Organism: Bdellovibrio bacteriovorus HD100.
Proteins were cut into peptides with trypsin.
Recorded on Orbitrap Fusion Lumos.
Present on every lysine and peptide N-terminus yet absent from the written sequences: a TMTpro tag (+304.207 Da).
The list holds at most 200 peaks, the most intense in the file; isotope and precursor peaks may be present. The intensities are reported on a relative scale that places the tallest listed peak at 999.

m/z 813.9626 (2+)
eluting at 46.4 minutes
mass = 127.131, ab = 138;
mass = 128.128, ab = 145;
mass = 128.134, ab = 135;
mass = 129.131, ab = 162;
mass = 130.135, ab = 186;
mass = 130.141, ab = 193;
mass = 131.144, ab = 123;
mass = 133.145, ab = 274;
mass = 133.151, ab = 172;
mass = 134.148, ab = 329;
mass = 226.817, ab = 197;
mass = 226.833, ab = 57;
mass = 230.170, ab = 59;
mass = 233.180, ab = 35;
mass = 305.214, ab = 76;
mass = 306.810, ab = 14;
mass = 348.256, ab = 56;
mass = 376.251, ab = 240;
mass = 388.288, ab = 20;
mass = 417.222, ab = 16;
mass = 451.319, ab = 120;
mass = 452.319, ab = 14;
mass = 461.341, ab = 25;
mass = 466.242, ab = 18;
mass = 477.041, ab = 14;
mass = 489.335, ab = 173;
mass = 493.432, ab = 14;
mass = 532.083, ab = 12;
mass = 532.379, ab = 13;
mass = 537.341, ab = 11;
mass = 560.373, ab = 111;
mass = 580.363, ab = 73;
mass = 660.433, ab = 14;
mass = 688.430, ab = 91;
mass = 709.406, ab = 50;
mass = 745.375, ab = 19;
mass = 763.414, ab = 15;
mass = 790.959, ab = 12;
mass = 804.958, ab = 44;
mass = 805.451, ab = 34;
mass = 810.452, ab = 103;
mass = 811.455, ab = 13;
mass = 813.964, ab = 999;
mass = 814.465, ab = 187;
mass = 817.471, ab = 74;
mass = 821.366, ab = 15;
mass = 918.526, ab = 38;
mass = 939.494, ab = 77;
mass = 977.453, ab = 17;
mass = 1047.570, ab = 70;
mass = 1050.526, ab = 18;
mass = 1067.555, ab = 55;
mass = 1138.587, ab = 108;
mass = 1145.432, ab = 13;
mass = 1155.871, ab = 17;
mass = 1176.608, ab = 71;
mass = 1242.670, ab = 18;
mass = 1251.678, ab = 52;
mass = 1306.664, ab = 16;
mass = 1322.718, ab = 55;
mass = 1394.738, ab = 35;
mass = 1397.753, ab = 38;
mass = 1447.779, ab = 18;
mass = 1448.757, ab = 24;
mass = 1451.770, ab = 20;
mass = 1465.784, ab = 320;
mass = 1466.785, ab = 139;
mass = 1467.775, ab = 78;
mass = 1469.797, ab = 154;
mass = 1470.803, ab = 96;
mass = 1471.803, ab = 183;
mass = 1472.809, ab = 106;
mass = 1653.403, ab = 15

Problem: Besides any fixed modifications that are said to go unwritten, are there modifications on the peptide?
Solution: No, none.

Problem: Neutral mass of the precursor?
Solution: 1625.911 Da [(m/z − 1.00728) × 2].

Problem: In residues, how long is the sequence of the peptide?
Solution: Residue count: 9.

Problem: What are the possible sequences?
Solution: AIAQETEEK, firm, 99%

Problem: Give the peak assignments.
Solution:
reporter 127.131
reporter 128.128
reporter 128.134
reporter 129.131
reporter 130.135
reporter 130.141
reporter 131.144
reporter 133.145
reporter 133.151
reporter 134.148
tag ion 305.214
a1 348.256
b1 376.251
y1 451.319
y1 isotope 452.319
a2 461.341
b2 489.335
a3 532.379
b3 560.373
y2 580.363
a4 660.433
b4 688.430
y3 709.406
precursor-H2O^2+ 804.958
y4 810.452
y4 isotope 811.455
precursor^2+ 813.964
precursor^2+ isotope 814.465
b5 817.471
b6 918.526
y5 939.494
b7 1047.570
y6-NH3 1050.526
y6 1067.555
y7 1138.587
b8 1176.608
y8 1251.678

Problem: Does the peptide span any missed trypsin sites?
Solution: The peptide contains none.

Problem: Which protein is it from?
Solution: Methyl-accepting transducer domain-containing protein (B9G79_17005, A0A1Z3NCH8), residues 83 to 91.

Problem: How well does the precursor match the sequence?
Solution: Against the calculated m/z of 813.9633, the error is -0.9 ppm.

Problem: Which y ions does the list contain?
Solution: y1, y2, y3, y4, y5, y6, y7 and y8.